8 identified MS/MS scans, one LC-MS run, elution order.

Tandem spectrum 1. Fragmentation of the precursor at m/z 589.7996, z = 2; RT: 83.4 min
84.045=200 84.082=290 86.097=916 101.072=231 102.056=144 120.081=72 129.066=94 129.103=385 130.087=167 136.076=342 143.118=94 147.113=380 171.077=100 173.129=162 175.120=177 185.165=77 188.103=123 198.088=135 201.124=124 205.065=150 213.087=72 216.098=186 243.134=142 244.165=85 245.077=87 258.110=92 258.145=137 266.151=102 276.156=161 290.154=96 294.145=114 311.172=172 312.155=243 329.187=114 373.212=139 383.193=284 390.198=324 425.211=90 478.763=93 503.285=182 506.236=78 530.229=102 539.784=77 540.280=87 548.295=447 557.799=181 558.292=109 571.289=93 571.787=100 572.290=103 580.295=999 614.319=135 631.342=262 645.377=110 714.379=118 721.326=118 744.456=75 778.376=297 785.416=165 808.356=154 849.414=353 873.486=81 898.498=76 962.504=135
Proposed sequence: QSLAM(ox)QLNEK at M+1
Confidence in the match: 90%
Annotated peaks:
84.045=200 [imm(E-H2O)] 84.082=290 [imm(K-NH3)] 86.097=916 [imm(L/I)] 101.072=231 [a(1)] 102.056=144 [imm(E)] 120.081=72 [unknown] 129.066=94 [unknown] 129.103=385 [y(1)-H2O] 130.087=167 [y(1)-NH3] 136.076=342 [unknown] 143.118=94 [unknown] 147.113=380 [y(1)] 171.077=100 [unknown] 173.129=162 [int SL-CO] 175.120=177 [unknown] 185.165=77 [unknown] 188.103=123 [a(2)] 198.088=135 [b(2)-H2O] 201.124=124 [int SL] 205.065=150 [unknown] 213.087=72 [unknown] 216.098=186 [b(2)] 243.134=142 [unknown] 244.165=85 [unknown] 245.077=87 [unknown] 258.110=92 [unknown] 258.145=137 [y(2)-H2O] 266.151=102 [unknown] 276.156=161 [y(2)] 290.154=96 [unknown] 294.145=114 [unknown] 311.172=172 [b(3)-H2O] 312.155=243 [b(3)-NH3] 329.187=114 [b(3)] 373.212=139 [unknown] 383.193=284 [b(4)-NH3] 390.198=324 [y(3)] 425.211=90 [y(7)²⁺] 478.763=93 [unknown] 503.285=182 [y(4)] 506.236=78 [unknown] 530.229=102 [b(5)-NH3] 539.784=77 [unknown] 540.280=87 [unknown] 548.295=447 [unknown] 557.799=181 [unknown] 558.292=109 [unknown] 571.289=93 [unknown] 571.787=100 [unknown] 572.290=103 [unknown] 580.295=999 [precursor-H2O²⁺] 614.319=135 [y(5)-NH3] 631.342=262 [y(5)] 645.377=110 [unknown] 714.379=118 [y(6)-CH4SO] 721.326=118 [unknown] 744.456=75 [unknown] 778.376=297 [y(6)] 785.416=165 [y(7)-CH4SO] 808.356=154 [unknown] 849.414=353 [y(7)] 873.486=81 [unknown] 898.498=76 [y(8)-CH4SO] 962.504=135 [y(8)]

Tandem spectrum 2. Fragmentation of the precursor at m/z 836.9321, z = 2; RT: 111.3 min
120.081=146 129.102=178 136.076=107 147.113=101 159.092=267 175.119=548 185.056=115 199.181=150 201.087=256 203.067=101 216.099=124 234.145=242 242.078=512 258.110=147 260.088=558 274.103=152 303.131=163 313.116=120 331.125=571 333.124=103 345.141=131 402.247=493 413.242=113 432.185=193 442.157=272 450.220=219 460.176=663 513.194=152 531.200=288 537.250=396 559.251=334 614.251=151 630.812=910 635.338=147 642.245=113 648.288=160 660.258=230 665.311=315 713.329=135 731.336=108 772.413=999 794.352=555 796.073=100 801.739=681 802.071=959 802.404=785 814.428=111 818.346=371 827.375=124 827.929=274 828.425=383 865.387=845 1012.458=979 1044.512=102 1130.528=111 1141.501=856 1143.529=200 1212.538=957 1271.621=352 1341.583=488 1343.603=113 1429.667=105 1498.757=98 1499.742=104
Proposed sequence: ILADLSEEERDQVR
Confidence in the match: 90%
Precursor error: +4.1 ppm
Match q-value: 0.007
Annotated peaks:
120.081=146 [unknown] 129.102=178 [unknown] 136.076=107 [unknown] 147.113=101 [unknown] 159.092=267 [unknown] 175.119=548 [y(1)] 185.056=115 [unknown] 199.181=150 [a(2)] 201.087=256 [unknown] 203.067=101 [unknown] 216.099=124 [unknown] 234.145=242 [unknown] 242.078=512 [unknown] 258.110=147 [unknown] 260.088=558 [unknown] 274.103=152 [unknown] 303.131=163 [unknown] 313.116=120 [unknown] 331.125=571 [unknown] 333.124=103 [unknown] 345.141=131 [unknown] 402.247=493 [y(3)] 413.242=113 [b(4)] 432.185=193 [unknown] 442.157=272 [unknown] 450.220=219 [unknown] 460.176=663 [unknown] 513.194=152 [unknown] 531.200=288 [unknown] 537.250=396 [unknown] 559.251=334 [unknown] 614.251=151 [unknown] 630.812=910 [y(10)²⁺] 635.338=147 [unknown] 642.245=113 [unknown] 648.288=160 [unknown] 660.258=230 [unknown] 665.311=315 [unknown] 713.329=135 [unknown] 731.336=108 [unknown] 772.413=999 [unknown] 794.352=555 [unknown] 796.073=100 [unknown] 801.739=681 [unknown] 802.071=959 [unknown] 802.404=785 [y(6)] 814.428=111 [unknown] 818.346=371 [unknown] 827.375=124 [unknown] 827.929=274 [precursor-H2O²⁺] 828.425=383 [precursor-NH3²⁺] 865.387=845 [unknown] 1012.458=979 [unknown] 1044.512=102 [unknown] 1130.528=111 [y(9)-NH3] 1141.501=856 [unknown] 1143.529=200 [unknown] 1212.538=957 [unknown] 1271.621=352 [b(11)] 1341.583=488 [unknown] 1343.603=113 [unknown] 1429.667=105 [y(12)-NH3] 1498.757=98 [b(13)] 1499.742=104 [unknown]
Probably co-isolated: DSGAEAEFAEQSSESK/2 at m/z 836.35, with y(1) (147.113); b(2) (203.067); y(2) (234.145); b(3) (260.088); b(4) (331.125); y(4) (450.220); y(5) (537.250); y(6) (665.311); y(7) (794.352); y(8) (865.387); y(9) (1012.458); y(10) (1141.501); y(11) (1212.538); y(12) (1341.583)

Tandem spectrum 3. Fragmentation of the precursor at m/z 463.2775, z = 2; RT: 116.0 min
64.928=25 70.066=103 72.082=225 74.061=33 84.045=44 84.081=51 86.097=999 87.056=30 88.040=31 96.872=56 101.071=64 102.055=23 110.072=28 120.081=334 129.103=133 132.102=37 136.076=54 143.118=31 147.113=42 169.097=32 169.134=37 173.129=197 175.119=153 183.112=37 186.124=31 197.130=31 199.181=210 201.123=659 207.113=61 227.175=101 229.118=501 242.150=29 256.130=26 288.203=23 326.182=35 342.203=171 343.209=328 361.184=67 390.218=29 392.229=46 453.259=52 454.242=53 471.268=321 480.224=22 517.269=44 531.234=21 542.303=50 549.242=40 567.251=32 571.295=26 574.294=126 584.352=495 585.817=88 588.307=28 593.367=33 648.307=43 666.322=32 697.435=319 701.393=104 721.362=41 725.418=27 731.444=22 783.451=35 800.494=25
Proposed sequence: DLLLQPAR
Confidence in the match: 99%
Precursor error: +1.3 ppm
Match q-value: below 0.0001
Annotated peaks:
64.928=25 [unknown] 70.066=103 [imm(P)] 72.082=225 [unknown] 74.061=33 [unknown] 84.045=44 [imm(Q-NH3)] 84.081=51 [unknown] 86.097=999 [imm(L/I)] 87.056=30 [unknown] 88.040=31 [a(1)] 96.872=56 [unknown] 101.071=64 [imm(Q)] 102.055=23 [unknown] 110.072=28 [unknown] 120.081=334 [unknown] 129.103=133 [unknown] 132.102=37 [unknown] 136.076=54 [unknown] 143.118=31 [unknown] 147.113=42 [unknown] 169.097=32 [int PA] 169.134=37 [unknown] 173.129=197 [unknown] 175.119=153 [y(1)] 183.112=37 [unknown] 186.124=31 [unknown] 197.130=31 [unknown] 199.181=210 [int LL-CO] 201.123=659 [a(2)] 207.113=61 [unknown] 227.175=101 [int LL] 229.118=501 [b(2)] 242.150=29 [int LQ] 256.130=26 [unknown] 288.203=23 [unknown] 326.182=35 [y(3)-NH3] 342.203=171 [b(3)] 343.209=328 [y(3)] 361.184=67 [unknown] 390.218=29 [unknown] 392.229=46 [unknown] 453.259=52 [y(4)-H2O] 454.242=53 [y(4)-NH3] 471.268=321 [y(4)] 480.224=22 [unknown] 517.269=44 [unknown] 531.234=21 [unknown] 542.303=50 [unknown] 549.242=40 [unknown] 567.251=32 [unknown] 571.295=26 [unknown] 574.294=126 [unknown] 584.352=495 [y(5)] 585.817=88 [unknown] 588.307=28 [unknown] 593.367=33 [unknown] 648.307=43 [unknown] 666.322=32 [unknown] 697.435=319 [y(6)] 701.393=104 [unknown] 721.362=41 [unknown] 725.418=27 [unknown] 731.444=22 [unknown] 783.451=35 [unknown] 800.494=25 [unknown]
Probably co-isolated: EHGGVSVFGGVGER/3 at m/z 462.90, with y(3) (361.184); b(5) (480.224); y(5) (517.269); b(6) (567.251); y(6) (574.294); b(7) (666.322); y(7) (721.362)

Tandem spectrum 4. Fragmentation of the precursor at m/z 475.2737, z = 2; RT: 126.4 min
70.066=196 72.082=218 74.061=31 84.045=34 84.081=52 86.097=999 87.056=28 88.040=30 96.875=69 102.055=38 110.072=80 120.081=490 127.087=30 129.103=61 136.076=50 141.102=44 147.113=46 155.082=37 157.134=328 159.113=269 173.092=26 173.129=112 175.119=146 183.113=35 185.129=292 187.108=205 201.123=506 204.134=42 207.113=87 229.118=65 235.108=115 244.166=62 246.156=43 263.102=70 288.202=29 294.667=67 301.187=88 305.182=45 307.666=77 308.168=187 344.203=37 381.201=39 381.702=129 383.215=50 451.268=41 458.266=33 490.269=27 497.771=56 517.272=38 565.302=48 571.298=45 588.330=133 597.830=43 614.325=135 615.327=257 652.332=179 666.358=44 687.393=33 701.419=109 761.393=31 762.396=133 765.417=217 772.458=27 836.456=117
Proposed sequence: LALSM(ox)LTGK
Confidence in the match: 99%
Precursor error: +1.5 ppm
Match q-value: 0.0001
Annotated peaks:
70.066=196 [unknown] 72.082=218 [unknown] 74.061=31 [imm(T)] 84.045=34 [unknown] 84.081=52 [imm(K-NH3)] 86.097=999 [imm(L/I)] 87.056=28 [unknown] 88.040=30 [unknown] 96.875=69 [unknown] 102.055=38 [unknown] 110.072=80 [unknown] 120.081=490 [unknown] 127.087=30 [unknown] 129.103=61 [y(1)-H2O] 136.076=50 [unknown] 141.102=44 [unknown] 147.113=46 [y(1)] 155.082=37 [unknown] 157.134=328 [a(2)] 159.113=269 [unknown] 173.092=26 [unknown] 173.129=112 [unknown] 175.119=146 [unknown] 183.113=35 [unknown] 185.129=292 [b(2)] 187.108=205 [y(2)-NH3] 201.123=506 [y(4)-NH3²⁺] 204.134=42 [y(2)] 207.113=87 [unknown] 229.118=65 [unknown] 235.108=115 [unknown] 244.166=62 [unknown] 246.156=43 [unknown] 263.102=70 [unknown] 288.202=29 [unknown] 294.667=67 [unknown] 301.187=88 [unknown] 305.182=45 [y(3)] 307.666=77 [unknown] 308.168=187 [unknown] 344.203=37 [unknown] 381.201=39 [unknown] 381.702=129 [unknown] 383.215=50 [y(7)²⁺] 451.268=41 [unknown] 458.266=33 [unknown] 490.269=27 [unknown] 497.771=56 [unknown] 517.272=38 [unknown] 565.302=48 [y(5)] 571.298=45 [unknown] 588.330=133 [unknown] 597.830=43 [unknown] 614.325=135 [unknown] 615.327=257 [unknown] 652.332=179 [y(6)] 666.358=44 [unknown] 687.393=33 [unknown] 701.419=109 [y(7)-CH4SO] 761.393=31 [unknown] 762.396=133 [unknown] 765.417=217 [y(7)] 772.458=27 [y(8)-CH4SO] 836.456=117 [y(8)]

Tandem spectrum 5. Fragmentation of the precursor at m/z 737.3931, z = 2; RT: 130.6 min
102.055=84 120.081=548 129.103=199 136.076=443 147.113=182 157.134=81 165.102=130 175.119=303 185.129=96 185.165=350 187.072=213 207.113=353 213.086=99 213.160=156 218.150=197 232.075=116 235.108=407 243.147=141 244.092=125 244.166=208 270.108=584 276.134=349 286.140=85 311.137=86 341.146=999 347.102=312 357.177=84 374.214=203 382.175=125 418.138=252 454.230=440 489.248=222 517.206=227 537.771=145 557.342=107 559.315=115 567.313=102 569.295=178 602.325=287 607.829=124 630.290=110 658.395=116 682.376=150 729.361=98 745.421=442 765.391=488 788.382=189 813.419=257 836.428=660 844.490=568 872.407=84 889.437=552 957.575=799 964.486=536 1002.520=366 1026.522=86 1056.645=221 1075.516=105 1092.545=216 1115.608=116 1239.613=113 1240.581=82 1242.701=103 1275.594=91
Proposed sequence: AC(cam)DAVIVSTPTLAR
Confidence in the match: 99%
Precursor error: +4.0 ppm
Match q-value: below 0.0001
Annotated peaks:
102.055=84 [unknown] 120.081=548 [unknown] 129.103=199 [unknown] 136.076=443 [unknown] 147.113=182 [unknown] 157.134=81 [unknown] 165.102=130 [unknown] 175.119=303 [y(1)] 185.129=96 [unknown] 185.165=350 [unknown] 187.072=213 [unknown] 207.113=353 [unknown] 213.086=99 [unknown] 213.160=156 [unknown] 218.150=197 [unknown] 232.075=116 [b(2)] 235.108=407 [unknown] 243.147=141 [unknown] 244.092=125 [unknown] 244.166=208 [unknown] 270.108=584 [unknown] 276.134=349 [unknown] 286.140=85 [int DAV] 311.137=86 [unknown] 341.146=999 [unknown] 347.102=312 [b(3)] 357.177=84 [unknown] 374.214=203 [unknown] 382.175=125 [unknown] 418.138=252 [b(4)] 454.230=440 [unknown] 489.248=222 [unknown] 517.206=227 [b(5)] 537.771=145 [unknown] 557.342=107 [y(5)] 559.315=115 [unknown] 567.313=102 [unknown] 569.295=178 [unknown] 602.325=287 [unknown] 607.829=124 [unknown] 630.290=110 [b(6)] 658.395=116 [y(6)] 682.376=150 [unknown] 729.361=98 [b(7)] 745.421=442 [y(7)] 765.391=488 [unknown] 788.382=189 [unknown] 813.419=257 [unknown] 836.428=660 [unknown] 844.490=568 [y(8)] 872.407=84 [unknown] 889.437=552 [unknown] 957.575=799 [y(9)] 964.486=536 [unknown] 1002.520=366 [unknown] 1026.522=86 [unknown] 1056.645=221 [y(10)] 1075.516=105 [unknown] 1092.545=216 [unknown] 1115.608=116 [unknown] 1239.613=113 [unknown] 1240.581=82 [unknown] 1242.701=103 [y(12)] 1275.594=91 [unknown]

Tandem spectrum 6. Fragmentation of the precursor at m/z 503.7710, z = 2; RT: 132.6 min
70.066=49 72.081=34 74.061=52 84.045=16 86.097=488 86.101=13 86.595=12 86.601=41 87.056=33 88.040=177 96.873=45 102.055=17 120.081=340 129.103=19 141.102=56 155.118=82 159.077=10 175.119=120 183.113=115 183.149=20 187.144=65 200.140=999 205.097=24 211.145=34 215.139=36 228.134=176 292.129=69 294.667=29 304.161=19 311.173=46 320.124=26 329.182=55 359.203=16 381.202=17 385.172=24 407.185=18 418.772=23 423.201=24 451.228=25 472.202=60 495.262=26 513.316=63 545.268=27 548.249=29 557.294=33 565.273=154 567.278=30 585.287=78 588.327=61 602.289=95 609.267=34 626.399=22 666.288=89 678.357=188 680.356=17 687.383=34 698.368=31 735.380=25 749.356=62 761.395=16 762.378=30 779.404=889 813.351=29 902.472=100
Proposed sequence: NITLNFER
Confidence in the match: 99%
Precursor error: +3.1 ppm
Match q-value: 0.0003
Annotated peaks:
70.066=49 [unknown] 72.081=34 [unknown] 74.061=52 [imm(T)] 84.045=16 [imm(E-H2O)] 86.097=488 [imm(L/I)] 86.101=13 [unknown] 86.595=12 [unknown] 86.601=41 [unknown] 87.056=33 [a(1)] 88.040=177 [unknown] 96.873=45 [unknown] 102.055=17 [imm(E)] 120.081=340 [imm(F)] 129.103=19 [unknown] 141.102=56 [unknown] 155.118=82 [unknown] 159.077=10 [unknown] 175.119=120 [y(1)] 183.113=115 [unknown] 183.149=20 [unknown] 187.144=65 [int IT-CO] 200.140=999 [a(2)] 205.097=24 [unknown] 211.145=34 [unknown] 215.139=36 [int IT] 228.134=176 [b(2)] 292.129=69 [unknown] 294.667=29 [unknown] 304.161=19 [y(2)] 311.173=46 [b(3)-H2O] 320.124=26 [unknown] 329.182=55 [b(3)] 359.203=16 [unknown] 381.202=17 [y(6)-H2O²⁺] 385.172=24 [unknown] 407.185=18 [unknown] 418.772=23 [unknown] 423.201=24 [unknown] 451.228=25 [y(3)] 472.202=60 [unknown] 495.262=26 [unknown] 513.316=63 [unknown] 545.268=27 [unknown] 548.249=29 [y(4)-NH3] 557.294=33 [unknown] 565.273=154 [y(4)] 567.278=30 [unknown] 585.287=78 [unknown] 588.327=61 [unknown] 602.289=95 [unknown] 609.267=34 [unknown] 626.399=22 [unknown] 666.288=89 [unknown] 678.357=188 [y(5)] 680.356=17 [unknown] 687.383=34 [unknown] 698.368=31 [unknown] 735.380=25 [unknown] 749.356=62 [unknown] 761.395=16 [y(6)-H2O] 762.378=30 [y(6)-NH3] 779.404=889 [y(6)] 813.351=29 [unknown] 902.472=100 [unknown]
Probably co-isolated: SPTGEIIFGGETM(ox)R/3 at m/z 504.25, with y(3) (423.201); b(5) (472.202); b(6) (585.287); y(5) (609.267); y(6) (666.288); b(7) (698.368); y(7) (813.351)

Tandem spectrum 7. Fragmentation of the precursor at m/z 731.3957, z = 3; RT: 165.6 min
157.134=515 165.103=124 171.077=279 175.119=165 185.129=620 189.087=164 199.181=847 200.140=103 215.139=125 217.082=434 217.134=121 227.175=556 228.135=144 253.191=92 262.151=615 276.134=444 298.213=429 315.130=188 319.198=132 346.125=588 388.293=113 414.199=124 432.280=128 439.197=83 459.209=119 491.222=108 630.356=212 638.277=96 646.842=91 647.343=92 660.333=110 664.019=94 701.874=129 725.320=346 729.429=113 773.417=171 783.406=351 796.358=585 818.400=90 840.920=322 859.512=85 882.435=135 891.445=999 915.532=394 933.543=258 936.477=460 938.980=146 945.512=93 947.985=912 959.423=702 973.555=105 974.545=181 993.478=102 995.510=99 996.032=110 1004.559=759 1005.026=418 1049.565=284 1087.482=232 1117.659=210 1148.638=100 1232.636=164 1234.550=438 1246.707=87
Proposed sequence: ALILTDYGIDEEKDIDKLK
Confidence in the match: 99%
Precursor error: +1.3 ppm
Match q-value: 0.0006
Annotated peaks:
157.134=515 [a(2)] 165.103=124 [unknown] 171.077=279 [unknown] 175.119=165 [unknown] 185.129=620 [b(2)] 189.087=164 [unknown] 199.181=847 [unknown] 200.140=103 [unknown] 215.139=125 [unknown] 217.082=434 [unknown] 217.134=121 [unknown] 227.175=556 [unknown] 228.135=144 [unknown] 253.191=92 [unknown] 262.151=615 [unknown] 276.134=444 [unknown] 298.213=429 [b(3)] 315.130=188 [unknown] 319.198=132 [unknown] 346.125=588 [unknown] 388.293=113 [y(3)] 414.199=124 [unknown] 432.280=128 [unknown] 439.197=83 [unknown] 459.209=119 [unknown] 491.222=108 [unknown] 630.356=212 [unknown] 638.277=96 [unknown] 646.842=91 [unknown] 647.343=92 [unknown] 660.333=110 [unknown] 664.019=94 [unknown] 701.874=129 [y(12)²⁺] 725.320=346 [unknown] 729.429=113 [unknown] 773.417=171 [unknown] 783.406=351 [y(13)²⁺] 796.358=585 [unknown] 818.400=90 [unknown] 840.920=322 [y(14)²⁺] 859.512=85 [unknown] 882.435=135 [y(15)-H2O²⁺] 891.445=999 [y(15)²⁺] 915.532=394 [unknown] 933.543=258 [unknown] 936.477=460 [unknown] 938.980=146 [y(16)-H2O²⁺] 945.512=93 [unknown] 947.985=912 [y(16)²⁺] 959.423=702 [unknown] 973.555=105 [unknown] 974.545=181 [unknown] 993.478=102 [unknown] 995.510=99 [unknown] 996.032=110 [unknown] 1004.559=759 [unknown] 1005.026=418 [unknown] 1049.565=284 [unknown] 1087.482=232 [unknown] 1117.659=210 [unknown] 1148.638=100 [unknown] 1232.636=164 [y(10)] 1234.550=438 [unknown] 1246.707=87 [unknown]

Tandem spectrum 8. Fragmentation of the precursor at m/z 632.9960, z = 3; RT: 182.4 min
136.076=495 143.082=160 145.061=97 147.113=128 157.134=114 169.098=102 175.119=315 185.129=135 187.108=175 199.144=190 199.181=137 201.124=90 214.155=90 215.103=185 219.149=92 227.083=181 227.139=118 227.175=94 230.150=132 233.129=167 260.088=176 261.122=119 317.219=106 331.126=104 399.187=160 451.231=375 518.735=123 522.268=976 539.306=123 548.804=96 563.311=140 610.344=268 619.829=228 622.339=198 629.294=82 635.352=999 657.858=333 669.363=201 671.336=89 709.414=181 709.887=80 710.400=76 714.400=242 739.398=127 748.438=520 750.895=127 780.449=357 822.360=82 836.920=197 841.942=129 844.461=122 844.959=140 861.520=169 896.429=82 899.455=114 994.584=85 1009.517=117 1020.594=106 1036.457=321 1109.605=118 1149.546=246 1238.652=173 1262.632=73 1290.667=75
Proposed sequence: VDYTKGNEELLLAFER
Confidence in the match: 99%
Precursor error: +1.7 ppm
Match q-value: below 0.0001
Annotated peaks:
136.076=495 [imm(Y)] 143.082=160 [unknown] 145.061=97 [unknown] 147.113=128 [unknown] 157.134=114 [int LA-CO] 169.098=102 [unknown] 175.119=315 [y(1)] 185.129=135 [int LA] 187.108=175 [a(2)] 199.144=190 [unknown] 199.181=137 [int LL-CO] 201.124=90 [unknown] 214.155=90 [unknown] 215.103=185 [b(2)] 219.149=92 [unknown] 227.083=181 [unknown] 227.139=118 [unknown] 227.175=94 [int LL] 230.150=132 [int TK] 233.129=167 [unknown] 260.088=176 [unknown] 261.122=119 [unknown] 317.219=106 [unknown] 331.126=104 [unknown] 399.187=160 [unknown] 451.231=375 [y(3)] 518.735=123 [b(9)²⁺] 522.268=976 [y(4)] 539.306=123 [unknown] 548.804=96 [unknown] 563.311=140 [unknown] 610.344=268 [unknown] 619.829=228 [unknown] 622.339=198 [unknown] 629.294=82 [unknown] 635.352=999 [y(5)] 657.858=333 [unknown] 669.363=201 [unknown] 671.336=89 [unknown] 709.414=181 [unknown] 709.887=80 [y(12)²⁺] 710.400=76 [unknown] 714.400=242 [unknown] 739.398=127 [unknown] 748.438=520 [y(6)] 750.895=127 [unknown] 780.449=357 [unknown] 822.360=82 [unknown] 836.920=197 [unknown] 841.942=129 [y(14)²⁺] 844.461=122 [unknown] 844.959=140 [unknown] 861.520=169 [y(7)] 896.429=82 [unknown] 899.455=114 [y(15)²⁺] 994.584=85 [unknown] 1009.517=117 [unknown] 1020.594=106 [unknown] 1036.457=321 [b(9)] 1109.605=118 [unknown] 1149.546=246 [b(10)] 1238.652=173 [unknown] 1262.632=73 [b(11)] 1290.667=75 [y(11)]

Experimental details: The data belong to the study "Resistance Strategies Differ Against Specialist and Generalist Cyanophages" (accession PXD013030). Sample details: organism: Synechococcus; treatment: cyanophage infection. Peptides were produced with trypsin as the protease. Fragment spectra were generated by HCD and measured on Q Exactive.